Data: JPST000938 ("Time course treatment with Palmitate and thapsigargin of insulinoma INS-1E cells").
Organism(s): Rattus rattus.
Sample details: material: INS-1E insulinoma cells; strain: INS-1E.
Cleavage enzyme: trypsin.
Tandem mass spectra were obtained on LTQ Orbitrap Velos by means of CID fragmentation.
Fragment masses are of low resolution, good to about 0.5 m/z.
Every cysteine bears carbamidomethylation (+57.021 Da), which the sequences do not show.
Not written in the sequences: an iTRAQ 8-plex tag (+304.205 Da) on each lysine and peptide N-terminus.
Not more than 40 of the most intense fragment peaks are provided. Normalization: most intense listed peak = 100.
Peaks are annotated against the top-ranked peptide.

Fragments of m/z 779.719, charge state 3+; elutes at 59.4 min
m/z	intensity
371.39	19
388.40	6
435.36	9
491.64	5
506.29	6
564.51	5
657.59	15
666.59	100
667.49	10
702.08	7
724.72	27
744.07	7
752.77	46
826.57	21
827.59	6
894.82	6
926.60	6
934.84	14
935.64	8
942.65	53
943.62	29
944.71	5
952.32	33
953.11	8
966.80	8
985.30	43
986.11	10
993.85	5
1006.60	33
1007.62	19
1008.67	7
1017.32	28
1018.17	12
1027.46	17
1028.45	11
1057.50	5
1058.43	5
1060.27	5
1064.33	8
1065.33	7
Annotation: {"y3": 435.36, "y9": 1006.60, "y17²⁺": 966.80, "b3": 564.51, "b5": 826.57, "b9²⁺": 666.59, "b10²⁺": 702.08, "b14²⁺": 894.82, "b15²⁺": 952.32, "b9-H2O²⁺": 657.59, "b5+i": 827.59, "y9+i": 1007.62}
Plausible peptides:
1) TSAFDRYADAGTVQDM[Oxidation]LR, 90%
Bonds covered: 7 of 17 | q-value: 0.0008 | Measured neutral mass: 2336.135 Da | Stretches of unproven order: S2-A3, F4-D5, R6-D9, G11-Q14, M16-R18